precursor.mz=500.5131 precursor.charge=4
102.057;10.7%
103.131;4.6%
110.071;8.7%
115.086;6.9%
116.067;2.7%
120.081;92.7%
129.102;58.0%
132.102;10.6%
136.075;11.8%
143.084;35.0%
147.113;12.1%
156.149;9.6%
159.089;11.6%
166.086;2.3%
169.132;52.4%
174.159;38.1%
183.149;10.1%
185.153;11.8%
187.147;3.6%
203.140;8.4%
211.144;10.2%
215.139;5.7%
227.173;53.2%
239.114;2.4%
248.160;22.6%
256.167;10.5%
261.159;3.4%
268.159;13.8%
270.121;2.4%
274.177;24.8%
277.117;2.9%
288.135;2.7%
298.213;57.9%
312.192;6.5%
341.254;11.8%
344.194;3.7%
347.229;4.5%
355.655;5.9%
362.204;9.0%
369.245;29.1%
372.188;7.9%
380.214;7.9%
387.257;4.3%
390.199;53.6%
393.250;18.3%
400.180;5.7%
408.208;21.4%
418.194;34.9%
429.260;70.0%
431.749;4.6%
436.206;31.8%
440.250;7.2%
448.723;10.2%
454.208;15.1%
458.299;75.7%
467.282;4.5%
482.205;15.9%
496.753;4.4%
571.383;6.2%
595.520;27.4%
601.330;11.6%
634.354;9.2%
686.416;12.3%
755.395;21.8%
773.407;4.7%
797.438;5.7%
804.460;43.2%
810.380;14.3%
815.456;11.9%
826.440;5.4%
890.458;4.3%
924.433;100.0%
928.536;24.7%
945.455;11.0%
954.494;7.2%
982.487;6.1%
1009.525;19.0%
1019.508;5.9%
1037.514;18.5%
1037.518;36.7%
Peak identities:
- 147.113: y1+
- 248.160: y2+
- 458.299: y4+
- 571.383: y5+
- 686.416: y6+
- 815.456: y7+
- 215.139: b2+
- 810.380: b7+
- 924.433: b8+
- 1037.518: b9+
- 129.102: y1-H2O+
- 797.438: y7-H2O+
- 454.208: b8-NH3++
- 1019.508: b9-H2O+
- 187.147: a2+
- 1009.525: a9+
- 312.192: int(PLT)
- 102.057: E immonium
- 110.071: H immonium
- 120.081: F immonium
- 136.075: Y immonium
Matches:
  ITHAHSYNLFEDLPLTK (prob. 99%)
Modifications: none
Precursor mass error: +1.1 ppm
Backbone bonds with an ion: 10 of 16
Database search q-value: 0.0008
Measured neutral mass: 1998.023 Da
Order taken from the database: I1-T2, H3-Y7, P14-L15

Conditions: Protein cleavage by trypsin.